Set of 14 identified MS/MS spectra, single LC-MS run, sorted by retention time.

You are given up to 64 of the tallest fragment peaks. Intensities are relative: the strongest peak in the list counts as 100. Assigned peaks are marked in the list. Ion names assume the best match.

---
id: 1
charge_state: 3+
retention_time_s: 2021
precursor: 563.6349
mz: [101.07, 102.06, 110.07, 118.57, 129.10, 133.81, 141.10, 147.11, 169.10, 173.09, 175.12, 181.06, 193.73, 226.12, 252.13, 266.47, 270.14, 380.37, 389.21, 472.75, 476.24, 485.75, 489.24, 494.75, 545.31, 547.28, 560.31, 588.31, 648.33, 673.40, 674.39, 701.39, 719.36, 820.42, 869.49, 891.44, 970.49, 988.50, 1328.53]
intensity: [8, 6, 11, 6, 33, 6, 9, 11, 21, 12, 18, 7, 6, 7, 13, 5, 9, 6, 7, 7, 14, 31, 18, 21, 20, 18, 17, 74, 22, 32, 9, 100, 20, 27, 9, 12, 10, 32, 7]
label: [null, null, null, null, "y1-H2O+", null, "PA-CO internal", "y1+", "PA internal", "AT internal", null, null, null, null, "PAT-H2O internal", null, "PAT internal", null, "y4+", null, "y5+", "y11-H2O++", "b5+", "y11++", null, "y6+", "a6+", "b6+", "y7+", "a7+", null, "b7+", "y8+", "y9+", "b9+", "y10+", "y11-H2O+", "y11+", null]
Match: RTSSGVLPATATASAGNK (almost certain, 99%)
Modifications: none; Mass error: -1.4 ppm; Cleavages seen: 11 of 17; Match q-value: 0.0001

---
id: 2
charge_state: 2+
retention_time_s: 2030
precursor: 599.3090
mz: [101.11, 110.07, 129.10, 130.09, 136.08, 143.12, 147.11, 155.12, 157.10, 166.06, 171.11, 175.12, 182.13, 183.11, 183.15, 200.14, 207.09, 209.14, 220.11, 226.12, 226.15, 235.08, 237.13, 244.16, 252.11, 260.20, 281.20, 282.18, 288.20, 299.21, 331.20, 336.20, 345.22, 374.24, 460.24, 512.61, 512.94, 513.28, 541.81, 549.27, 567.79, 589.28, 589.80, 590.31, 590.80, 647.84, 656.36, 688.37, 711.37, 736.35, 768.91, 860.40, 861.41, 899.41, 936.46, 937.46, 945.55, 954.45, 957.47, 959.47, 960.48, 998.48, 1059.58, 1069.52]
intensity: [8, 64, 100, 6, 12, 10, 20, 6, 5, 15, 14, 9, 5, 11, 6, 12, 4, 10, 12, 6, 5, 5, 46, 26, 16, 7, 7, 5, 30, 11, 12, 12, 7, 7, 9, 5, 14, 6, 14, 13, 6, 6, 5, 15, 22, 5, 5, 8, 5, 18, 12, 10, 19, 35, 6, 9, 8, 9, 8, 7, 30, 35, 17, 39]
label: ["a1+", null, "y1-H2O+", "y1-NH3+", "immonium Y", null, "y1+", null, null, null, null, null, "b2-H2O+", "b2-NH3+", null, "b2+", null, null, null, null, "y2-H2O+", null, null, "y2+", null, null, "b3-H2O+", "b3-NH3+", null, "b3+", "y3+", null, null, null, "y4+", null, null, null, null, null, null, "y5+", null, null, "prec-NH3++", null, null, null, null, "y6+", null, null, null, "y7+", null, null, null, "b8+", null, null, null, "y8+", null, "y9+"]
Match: KAVYFEESPK (almost certain, 99%)
Modifications: none; Mass error: -3.6 ppm; Cleavages seen: 9 of 9; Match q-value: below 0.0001

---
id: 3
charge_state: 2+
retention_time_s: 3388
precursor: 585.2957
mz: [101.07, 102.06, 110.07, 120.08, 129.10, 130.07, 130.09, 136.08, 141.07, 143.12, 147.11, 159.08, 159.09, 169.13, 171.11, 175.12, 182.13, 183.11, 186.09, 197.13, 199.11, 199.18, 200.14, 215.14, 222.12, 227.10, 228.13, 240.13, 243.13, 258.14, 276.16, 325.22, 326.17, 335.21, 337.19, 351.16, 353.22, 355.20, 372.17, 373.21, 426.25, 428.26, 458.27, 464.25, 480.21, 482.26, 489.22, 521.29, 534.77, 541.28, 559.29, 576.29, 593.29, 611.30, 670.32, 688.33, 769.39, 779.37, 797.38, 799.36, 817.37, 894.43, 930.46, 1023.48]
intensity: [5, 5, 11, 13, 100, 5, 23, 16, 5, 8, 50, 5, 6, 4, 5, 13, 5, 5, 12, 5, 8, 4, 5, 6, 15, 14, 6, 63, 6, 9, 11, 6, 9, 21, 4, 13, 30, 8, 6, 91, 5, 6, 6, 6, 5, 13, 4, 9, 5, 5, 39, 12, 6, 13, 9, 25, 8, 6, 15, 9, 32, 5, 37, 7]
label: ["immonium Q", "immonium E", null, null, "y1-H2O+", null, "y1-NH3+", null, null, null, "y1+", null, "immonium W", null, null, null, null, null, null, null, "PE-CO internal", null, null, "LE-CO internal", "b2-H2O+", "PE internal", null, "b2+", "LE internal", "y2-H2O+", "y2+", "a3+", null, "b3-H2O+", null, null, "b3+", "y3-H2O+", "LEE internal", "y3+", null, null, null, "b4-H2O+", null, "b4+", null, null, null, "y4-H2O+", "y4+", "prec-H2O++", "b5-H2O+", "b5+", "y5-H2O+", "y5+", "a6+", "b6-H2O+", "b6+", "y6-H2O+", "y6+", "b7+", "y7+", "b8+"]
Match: (pyro)-QKLEEWPEK (almost certain, 99%)
Modifications: cyclisation to pyroglutamate on the N-terminus; Mass error: +0.3 ppm; Cleavages seen: 7 of 8; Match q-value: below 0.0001

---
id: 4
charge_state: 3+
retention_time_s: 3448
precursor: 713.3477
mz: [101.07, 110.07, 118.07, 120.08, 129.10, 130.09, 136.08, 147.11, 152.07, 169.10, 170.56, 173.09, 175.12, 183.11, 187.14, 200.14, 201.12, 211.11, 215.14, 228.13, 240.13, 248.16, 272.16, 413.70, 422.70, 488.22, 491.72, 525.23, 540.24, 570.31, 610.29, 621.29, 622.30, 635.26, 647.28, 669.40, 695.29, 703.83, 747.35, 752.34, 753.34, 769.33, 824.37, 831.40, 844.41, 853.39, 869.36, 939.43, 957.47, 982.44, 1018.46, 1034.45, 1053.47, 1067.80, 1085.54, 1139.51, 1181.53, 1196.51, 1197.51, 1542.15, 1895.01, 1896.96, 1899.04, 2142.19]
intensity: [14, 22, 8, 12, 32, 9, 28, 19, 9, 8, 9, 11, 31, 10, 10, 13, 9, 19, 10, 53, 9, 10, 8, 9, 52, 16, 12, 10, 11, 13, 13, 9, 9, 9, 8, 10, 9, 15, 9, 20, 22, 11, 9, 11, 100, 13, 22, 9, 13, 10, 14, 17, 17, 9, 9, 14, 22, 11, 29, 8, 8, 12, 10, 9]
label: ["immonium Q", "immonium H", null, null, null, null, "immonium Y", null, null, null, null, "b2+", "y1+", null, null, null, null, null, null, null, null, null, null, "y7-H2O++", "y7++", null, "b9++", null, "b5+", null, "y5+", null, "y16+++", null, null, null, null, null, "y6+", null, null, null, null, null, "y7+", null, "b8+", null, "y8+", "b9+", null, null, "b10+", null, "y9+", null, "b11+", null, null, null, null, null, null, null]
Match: TATHEAEELAQIPHSNAYR (almost certain, 99%)
Modifications: none; Mass error: +1.1 ppm; Cleavages seen: 11 of 18; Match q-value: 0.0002

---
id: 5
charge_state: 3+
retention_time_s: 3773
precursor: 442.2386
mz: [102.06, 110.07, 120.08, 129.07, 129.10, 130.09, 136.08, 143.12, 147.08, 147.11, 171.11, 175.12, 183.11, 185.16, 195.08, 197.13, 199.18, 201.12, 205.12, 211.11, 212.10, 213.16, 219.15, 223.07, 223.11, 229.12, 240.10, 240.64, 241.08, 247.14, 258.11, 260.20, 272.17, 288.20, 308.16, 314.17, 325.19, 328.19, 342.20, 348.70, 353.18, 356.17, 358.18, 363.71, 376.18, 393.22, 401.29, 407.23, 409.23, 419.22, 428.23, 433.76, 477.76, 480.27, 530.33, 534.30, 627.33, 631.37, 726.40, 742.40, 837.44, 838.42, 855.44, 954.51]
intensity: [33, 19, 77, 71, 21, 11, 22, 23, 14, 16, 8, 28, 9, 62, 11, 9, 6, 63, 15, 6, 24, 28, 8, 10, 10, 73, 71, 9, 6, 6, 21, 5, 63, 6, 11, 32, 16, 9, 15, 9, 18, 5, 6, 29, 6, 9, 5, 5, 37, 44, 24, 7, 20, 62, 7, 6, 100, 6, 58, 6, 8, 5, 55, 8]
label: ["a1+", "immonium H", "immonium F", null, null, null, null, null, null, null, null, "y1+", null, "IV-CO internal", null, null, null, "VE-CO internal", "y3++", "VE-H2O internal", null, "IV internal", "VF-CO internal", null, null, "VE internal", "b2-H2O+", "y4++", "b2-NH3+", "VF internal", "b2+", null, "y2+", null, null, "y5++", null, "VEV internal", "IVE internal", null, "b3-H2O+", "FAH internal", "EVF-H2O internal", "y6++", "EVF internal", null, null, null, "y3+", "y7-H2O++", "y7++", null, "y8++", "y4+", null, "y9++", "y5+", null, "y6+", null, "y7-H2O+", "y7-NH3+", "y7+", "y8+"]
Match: EQIVEVFAHPR (almost certain, 99%)
Modifications: none; Mass error: +0.3 ppm; Cleavages seen: 9 of 10; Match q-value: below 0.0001

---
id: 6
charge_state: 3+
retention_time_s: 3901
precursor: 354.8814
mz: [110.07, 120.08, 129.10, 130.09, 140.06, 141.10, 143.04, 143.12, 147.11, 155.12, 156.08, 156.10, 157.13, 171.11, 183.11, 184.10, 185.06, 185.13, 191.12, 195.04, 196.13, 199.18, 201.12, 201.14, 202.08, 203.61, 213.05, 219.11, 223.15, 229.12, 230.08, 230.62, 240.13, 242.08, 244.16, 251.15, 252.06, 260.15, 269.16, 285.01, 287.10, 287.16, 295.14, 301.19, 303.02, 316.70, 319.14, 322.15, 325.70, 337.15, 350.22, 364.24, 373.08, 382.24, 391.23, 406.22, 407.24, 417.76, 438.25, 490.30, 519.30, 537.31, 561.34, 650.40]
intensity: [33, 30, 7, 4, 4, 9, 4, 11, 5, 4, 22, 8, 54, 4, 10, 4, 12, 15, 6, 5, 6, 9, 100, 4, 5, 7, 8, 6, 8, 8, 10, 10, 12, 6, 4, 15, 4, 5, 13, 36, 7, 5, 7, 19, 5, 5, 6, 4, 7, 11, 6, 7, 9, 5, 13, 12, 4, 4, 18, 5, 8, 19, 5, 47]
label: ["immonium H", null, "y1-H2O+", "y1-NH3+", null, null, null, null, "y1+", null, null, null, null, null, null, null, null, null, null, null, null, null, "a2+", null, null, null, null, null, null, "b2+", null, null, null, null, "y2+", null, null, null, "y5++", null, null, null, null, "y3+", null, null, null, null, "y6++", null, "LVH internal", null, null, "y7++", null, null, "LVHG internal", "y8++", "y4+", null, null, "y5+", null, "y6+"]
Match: DLAILVHGPK (almost certain, 99%)
Modifications: none; Mass error: -0.9 ppm; Cleavages seen: 8 of 9; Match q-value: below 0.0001

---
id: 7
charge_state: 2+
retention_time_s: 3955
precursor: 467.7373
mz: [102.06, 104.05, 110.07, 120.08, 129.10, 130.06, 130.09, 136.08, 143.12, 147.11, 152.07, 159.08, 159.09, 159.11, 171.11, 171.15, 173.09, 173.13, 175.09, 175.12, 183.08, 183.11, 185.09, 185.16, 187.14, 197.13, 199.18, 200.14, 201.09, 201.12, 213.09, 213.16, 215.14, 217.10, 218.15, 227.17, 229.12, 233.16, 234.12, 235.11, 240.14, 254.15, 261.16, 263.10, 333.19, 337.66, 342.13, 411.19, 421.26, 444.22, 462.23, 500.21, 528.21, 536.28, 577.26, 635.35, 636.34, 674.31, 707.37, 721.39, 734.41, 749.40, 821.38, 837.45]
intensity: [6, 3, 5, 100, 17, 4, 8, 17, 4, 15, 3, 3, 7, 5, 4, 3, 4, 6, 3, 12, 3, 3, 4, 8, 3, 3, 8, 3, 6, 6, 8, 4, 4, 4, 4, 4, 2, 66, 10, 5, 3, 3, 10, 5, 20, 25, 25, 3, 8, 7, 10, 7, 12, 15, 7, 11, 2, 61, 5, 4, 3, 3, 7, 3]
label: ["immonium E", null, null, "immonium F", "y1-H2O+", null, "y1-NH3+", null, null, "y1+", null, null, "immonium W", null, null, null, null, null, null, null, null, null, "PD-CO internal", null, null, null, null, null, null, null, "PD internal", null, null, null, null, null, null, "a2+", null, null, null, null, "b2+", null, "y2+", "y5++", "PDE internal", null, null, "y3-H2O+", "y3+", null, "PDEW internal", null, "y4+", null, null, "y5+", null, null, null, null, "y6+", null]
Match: IFPDEWK (almost certain, 99%)
Modifications: none; Mass error: +0.5 ppm; Cleavages seen: 6 of 6; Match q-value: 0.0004

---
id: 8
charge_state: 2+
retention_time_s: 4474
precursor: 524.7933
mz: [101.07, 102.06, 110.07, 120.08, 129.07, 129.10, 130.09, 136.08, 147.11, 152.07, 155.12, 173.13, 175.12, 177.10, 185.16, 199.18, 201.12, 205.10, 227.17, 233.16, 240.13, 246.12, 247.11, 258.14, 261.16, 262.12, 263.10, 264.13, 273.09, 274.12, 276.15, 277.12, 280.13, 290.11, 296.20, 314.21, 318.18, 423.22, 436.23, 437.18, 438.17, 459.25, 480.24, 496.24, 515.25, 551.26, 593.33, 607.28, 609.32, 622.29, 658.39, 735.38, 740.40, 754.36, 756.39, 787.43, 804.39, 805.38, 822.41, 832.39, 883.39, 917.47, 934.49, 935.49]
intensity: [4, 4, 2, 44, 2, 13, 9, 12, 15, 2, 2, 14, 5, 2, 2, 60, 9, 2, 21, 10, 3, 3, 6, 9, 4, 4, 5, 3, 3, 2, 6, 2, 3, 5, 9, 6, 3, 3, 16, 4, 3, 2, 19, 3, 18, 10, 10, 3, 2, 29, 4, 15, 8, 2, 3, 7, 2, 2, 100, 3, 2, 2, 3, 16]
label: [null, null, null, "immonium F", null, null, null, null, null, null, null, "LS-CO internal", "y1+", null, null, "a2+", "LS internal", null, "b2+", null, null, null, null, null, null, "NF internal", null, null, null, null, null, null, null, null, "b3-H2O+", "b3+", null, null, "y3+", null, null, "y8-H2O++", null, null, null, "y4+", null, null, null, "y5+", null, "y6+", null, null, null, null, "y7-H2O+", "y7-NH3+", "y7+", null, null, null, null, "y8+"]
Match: ILSLADNFR (almost certain, 99%)
Modifications: none; Mass error: +0.7 ppm; Cleavages seen: 7 of 8; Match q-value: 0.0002

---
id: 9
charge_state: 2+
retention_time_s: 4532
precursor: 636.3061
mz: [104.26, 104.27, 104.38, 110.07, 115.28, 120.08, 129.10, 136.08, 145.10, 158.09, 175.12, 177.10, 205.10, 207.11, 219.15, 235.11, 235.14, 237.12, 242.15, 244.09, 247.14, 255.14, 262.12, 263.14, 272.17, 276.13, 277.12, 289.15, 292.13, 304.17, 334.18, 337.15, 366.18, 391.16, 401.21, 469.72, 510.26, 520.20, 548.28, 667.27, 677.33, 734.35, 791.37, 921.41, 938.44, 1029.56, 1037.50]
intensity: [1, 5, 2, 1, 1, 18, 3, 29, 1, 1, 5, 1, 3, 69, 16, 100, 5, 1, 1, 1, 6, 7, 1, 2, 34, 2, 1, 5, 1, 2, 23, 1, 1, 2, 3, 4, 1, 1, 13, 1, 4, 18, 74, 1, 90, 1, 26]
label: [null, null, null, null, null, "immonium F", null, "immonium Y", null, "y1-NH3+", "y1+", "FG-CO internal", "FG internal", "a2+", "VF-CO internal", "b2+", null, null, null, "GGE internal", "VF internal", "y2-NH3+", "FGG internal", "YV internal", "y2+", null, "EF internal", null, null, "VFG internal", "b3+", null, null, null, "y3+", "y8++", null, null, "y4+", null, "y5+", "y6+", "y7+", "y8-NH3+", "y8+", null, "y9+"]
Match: AYVFGGEFEPR (almost certain, 99%)
Modifications: none; Mass error: -0.5 ppm; Cleavages seen: 9 of 10; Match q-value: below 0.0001

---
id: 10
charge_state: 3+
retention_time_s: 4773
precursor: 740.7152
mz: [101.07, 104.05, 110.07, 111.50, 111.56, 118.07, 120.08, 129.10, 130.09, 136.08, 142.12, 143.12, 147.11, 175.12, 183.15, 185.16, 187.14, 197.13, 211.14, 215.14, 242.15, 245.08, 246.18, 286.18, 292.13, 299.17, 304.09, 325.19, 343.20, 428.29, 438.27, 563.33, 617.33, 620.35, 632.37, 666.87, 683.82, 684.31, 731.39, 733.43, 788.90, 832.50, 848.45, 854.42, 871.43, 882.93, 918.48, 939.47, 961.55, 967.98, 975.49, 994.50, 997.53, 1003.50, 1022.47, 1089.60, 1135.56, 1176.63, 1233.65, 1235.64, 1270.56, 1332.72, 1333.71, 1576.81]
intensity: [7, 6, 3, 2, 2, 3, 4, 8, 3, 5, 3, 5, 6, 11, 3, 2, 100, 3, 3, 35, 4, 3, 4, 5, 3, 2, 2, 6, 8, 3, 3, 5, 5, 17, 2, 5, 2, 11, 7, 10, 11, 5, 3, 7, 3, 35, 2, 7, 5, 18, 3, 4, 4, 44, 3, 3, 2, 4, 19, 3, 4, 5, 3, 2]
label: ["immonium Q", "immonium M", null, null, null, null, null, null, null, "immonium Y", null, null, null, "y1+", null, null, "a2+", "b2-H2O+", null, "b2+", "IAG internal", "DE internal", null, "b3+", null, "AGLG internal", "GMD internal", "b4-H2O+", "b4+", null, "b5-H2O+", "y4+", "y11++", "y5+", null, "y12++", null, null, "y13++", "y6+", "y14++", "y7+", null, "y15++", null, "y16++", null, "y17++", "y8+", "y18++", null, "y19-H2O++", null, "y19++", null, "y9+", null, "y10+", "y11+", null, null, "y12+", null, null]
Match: TIAGLGMDEVGSQEVLGPYKR (almost certain, 99%)
Modifications: none; Mass error: -0.8 ppm; Cleavages seen: 17 of 20; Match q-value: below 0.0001

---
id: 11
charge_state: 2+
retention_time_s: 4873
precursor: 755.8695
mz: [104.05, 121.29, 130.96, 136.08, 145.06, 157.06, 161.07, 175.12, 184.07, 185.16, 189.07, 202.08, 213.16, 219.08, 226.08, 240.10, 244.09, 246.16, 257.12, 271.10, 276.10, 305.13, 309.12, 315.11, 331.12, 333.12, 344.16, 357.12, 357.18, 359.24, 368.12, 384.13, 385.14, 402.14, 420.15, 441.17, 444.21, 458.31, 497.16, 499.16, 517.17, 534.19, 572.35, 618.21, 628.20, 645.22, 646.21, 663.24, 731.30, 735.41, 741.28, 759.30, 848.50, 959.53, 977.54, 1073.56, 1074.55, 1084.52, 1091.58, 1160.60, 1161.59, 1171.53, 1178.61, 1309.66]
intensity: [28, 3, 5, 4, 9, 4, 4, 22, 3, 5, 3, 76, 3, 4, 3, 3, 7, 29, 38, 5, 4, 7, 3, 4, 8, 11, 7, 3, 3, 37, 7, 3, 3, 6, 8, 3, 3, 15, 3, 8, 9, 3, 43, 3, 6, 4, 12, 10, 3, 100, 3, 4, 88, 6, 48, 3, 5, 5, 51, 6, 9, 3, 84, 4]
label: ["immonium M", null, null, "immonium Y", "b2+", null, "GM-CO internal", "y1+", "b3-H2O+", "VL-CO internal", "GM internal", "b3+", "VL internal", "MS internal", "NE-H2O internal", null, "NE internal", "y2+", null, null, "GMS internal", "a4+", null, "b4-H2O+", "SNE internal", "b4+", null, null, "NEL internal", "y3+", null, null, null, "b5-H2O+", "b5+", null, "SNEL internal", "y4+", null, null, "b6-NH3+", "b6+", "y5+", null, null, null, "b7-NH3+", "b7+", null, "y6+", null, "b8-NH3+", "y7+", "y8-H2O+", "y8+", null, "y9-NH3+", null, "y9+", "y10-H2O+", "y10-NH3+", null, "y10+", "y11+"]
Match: SGGMSNELYNVLAR (almost certain, 99%)
Modifications: none; Mass error: -0.1 ppm; Cleavages seen: 12 of 13; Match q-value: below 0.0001

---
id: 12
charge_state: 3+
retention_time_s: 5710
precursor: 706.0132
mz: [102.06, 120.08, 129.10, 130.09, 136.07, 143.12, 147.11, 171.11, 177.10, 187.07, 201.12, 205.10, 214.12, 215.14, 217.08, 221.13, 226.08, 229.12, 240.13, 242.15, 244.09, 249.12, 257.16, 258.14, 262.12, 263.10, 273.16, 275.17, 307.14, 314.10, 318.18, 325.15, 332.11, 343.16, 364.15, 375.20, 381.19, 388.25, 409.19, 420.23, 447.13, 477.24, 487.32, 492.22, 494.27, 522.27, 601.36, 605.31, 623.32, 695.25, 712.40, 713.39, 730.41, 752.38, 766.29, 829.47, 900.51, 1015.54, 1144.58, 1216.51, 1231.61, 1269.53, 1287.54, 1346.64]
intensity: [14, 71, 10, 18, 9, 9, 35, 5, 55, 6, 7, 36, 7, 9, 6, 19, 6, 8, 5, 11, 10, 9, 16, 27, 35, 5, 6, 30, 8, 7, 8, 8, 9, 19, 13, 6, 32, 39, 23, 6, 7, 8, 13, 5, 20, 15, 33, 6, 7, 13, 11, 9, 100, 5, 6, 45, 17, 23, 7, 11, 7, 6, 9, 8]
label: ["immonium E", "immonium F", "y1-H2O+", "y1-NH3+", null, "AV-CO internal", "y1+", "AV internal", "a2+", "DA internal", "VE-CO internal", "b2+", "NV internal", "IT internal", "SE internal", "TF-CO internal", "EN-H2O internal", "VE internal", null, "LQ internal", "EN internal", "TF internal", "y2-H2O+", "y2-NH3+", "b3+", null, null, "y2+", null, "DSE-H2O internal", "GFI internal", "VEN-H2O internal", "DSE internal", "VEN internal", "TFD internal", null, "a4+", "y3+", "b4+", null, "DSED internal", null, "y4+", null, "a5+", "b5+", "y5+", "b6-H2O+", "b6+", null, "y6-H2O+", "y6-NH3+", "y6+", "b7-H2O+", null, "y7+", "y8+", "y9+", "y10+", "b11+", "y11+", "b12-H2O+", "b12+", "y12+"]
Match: GFGFITFDSEDAVENVLQK (almost certain, 99%)
Modifications: none; Mass error: +0.8 ppm; Cleavages seen: 17 of 18; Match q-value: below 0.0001

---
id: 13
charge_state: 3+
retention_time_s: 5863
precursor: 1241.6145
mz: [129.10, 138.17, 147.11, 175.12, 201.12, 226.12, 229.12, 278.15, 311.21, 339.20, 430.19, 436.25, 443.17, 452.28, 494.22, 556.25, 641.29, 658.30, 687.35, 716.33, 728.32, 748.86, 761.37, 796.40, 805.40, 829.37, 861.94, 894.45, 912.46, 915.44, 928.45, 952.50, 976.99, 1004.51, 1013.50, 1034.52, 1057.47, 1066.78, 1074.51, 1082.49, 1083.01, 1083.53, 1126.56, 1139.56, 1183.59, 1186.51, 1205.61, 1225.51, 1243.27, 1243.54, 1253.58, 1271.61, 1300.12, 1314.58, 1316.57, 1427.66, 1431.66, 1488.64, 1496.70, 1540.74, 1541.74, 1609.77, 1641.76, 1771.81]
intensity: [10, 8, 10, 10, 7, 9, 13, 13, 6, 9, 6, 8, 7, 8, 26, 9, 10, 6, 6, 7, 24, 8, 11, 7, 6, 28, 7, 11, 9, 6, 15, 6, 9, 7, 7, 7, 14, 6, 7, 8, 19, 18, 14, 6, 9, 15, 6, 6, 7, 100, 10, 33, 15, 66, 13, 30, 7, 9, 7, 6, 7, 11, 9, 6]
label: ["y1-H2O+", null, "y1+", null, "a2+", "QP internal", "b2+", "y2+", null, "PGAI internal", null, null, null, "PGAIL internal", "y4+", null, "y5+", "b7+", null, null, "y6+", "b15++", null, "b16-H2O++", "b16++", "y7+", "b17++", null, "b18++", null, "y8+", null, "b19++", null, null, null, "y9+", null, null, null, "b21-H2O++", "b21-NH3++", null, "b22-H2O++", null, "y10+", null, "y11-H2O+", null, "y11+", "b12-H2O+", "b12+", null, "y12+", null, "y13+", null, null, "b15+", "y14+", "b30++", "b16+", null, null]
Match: EVLGSGDLDEKQPGAILTEETLLAGEEVTSFSEMK (almost certain, 99%)
Modifications: none; Mass error: +2.3 ppm; Cleavages seen: 21 of 34; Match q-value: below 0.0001

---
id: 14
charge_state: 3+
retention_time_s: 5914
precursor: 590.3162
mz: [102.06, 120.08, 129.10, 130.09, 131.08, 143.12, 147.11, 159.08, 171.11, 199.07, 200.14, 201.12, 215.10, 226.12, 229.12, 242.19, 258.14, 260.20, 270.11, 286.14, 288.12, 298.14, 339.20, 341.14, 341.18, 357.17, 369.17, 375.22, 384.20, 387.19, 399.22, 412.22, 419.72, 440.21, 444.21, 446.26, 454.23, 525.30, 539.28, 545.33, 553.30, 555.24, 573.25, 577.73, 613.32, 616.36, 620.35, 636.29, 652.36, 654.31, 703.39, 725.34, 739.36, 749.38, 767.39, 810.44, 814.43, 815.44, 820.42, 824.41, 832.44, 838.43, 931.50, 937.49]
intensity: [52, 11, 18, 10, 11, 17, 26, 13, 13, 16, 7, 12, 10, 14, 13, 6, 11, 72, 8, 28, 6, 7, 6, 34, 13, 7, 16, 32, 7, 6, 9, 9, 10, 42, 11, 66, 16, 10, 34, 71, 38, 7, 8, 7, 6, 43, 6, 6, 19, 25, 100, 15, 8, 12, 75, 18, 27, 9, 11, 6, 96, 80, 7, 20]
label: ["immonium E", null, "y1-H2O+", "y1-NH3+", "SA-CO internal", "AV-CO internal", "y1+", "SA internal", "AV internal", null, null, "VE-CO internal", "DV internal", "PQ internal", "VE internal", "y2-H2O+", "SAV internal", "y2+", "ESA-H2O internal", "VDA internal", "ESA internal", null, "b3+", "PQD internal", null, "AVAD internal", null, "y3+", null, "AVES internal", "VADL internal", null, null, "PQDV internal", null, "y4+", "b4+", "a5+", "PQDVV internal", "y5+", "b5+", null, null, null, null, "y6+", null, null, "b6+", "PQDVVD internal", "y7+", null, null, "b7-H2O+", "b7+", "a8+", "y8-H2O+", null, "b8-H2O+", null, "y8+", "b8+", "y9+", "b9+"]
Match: LPQDVVDAVESAVADLK (almost certain, 98%)
Modifications: none; Mass error: +0.7 ppm; Cleavages seen: 14 of 16; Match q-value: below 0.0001

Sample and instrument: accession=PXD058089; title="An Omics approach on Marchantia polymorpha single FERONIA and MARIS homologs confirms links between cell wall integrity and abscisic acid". The biological source of the sample is Marchantia polymorpha. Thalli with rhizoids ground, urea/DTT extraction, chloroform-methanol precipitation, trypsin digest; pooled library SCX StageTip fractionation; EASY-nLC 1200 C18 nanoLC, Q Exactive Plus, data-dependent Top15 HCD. Conditions of this sample: run type: fraction series; material: thallus with rhizoids; pooled conditions: Tak-1, Tak-2, Mpfer-1, Mpmri-1; extract: strong cation exchange fractionation; fraction: SCX fraction 8. Peptides were generated by digestion with trypsin. Recorded with HCD fragmentation (instrument: Q Exactive Plus).